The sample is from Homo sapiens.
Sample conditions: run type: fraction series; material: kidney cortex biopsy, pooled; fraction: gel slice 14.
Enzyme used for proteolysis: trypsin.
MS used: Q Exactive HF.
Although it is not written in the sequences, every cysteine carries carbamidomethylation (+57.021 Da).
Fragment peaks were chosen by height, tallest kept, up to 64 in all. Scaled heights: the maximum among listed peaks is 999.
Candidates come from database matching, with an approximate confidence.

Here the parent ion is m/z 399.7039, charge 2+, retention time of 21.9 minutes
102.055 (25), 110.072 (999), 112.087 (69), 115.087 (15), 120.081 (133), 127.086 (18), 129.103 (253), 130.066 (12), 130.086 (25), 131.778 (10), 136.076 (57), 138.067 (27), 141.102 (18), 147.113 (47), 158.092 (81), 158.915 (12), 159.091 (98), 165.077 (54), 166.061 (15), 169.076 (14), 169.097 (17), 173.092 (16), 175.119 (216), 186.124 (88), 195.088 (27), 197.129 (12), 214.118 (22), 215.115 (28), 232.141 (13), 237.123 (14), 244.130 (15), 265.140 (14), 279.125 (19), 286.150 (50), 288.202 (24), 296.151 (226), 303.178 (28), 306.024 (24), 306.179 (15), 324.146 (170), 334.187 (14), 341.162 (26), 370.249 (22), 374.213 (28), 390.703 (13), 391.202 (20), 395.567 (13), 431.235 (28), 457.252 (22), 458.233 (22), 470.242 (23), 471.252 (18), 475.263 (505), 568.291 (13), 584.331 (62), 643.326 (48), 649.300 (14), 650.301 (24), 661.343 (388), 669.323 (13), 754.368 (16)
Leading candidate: HWTAAGR (almost certain)
Chemical formula: C35H51N13O9
Share of listed intensity explained: 70%
Bond coverage: 6 of 6
From protein: RCC1-like G exchanging factor-like protein (RCC1L, Q96I51)
Precursor neutral mass: 797.393 Da
What each peak is: 110.072 -> immonium H; 112.087 -> immonium R-NH3; 158.092 -> y1-NH3; 159.091 -> immonium W; 173.092 -> TA internal; 175.119 -> y1; 215.115 -> y2-NH3; 232.141 -> y2; 244.130 -> TAA internal; 286.150 -> y3-NH3; 296.151 -> a2; 303.178 -> y3; 324.146 -> b2; 374.213 -> y4; 390.703 -> precursor-H2O++; 457.252 -> y5-H2O; 458.233 -> y5-NH3; 475.263 -> y5; 643.326 -> y6-H2O; 661.343 -> y6